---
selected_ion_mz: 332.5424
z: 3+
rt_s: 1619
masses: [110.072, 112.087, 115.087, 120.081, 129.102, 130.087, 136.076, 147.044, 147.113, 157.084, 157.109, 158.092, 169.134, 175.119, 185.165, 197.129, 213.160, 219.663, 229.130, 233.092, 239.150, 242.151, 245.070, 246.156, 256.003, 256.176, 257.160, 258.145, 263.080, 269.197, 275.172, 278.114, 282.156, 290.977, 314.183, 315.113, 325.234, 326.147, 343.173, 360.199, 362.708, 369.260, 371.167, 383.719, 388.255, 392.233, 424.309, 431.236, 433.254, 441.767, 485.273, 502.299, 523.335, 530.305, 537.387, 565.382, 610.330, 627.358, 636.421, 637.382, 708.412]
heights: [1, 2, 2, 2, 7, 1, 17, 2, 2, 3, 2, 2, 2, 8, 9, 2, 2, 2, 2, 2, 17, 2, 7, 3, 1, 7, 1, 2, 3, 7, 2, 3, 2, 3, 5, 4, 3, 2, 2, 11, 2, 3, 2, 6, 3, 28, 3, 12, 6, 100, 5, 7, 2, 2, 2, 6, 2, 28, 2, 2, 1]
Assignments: 175.119 is y1 +R; 246.156 is y2 +A; 360.199 is y3 +N; 431.236 is y4 +A; 530.305 is y5 +V; 627.358 is y6 +P; 314.183 is y6²⁺; 392.233 is y7²⁺ +R; 441.767 is y8²⁺ +V; 213.160 is b2 +IV; 369.260 is b3 +R; 565.382 is b5 +PV; 636.421 is b6 +A; 157.109 is y1-H2O; 158.092 is y1-NH3; 229.130 is y2-NH3; 343.173 is y3-NH3; 610.330 is y6-NH3; 383.719 is y7-NH3²⁺; 433.254 is y8-NH3²⁺; 185.165 is a2; 537.387 is a5; 169.134 is internal PV-CO; 197.129 is internal PV; 256.176 is internal VR; 112.087 is R-NH3 immonium
Plausible peptides:
1) IVRPVANAR - 0.99
Elemental formula: C43H78N16O11
Monoisotopic mass: 994.6036 Da
Explained intensity: 67%
Source protein: Apelin receptor (APLNR, P35414)
Taxon: Homo sapiens
Measured neutral mass: 994.605 Da

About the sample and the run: Source species: Homo sapiens. Fragmentation = HCD.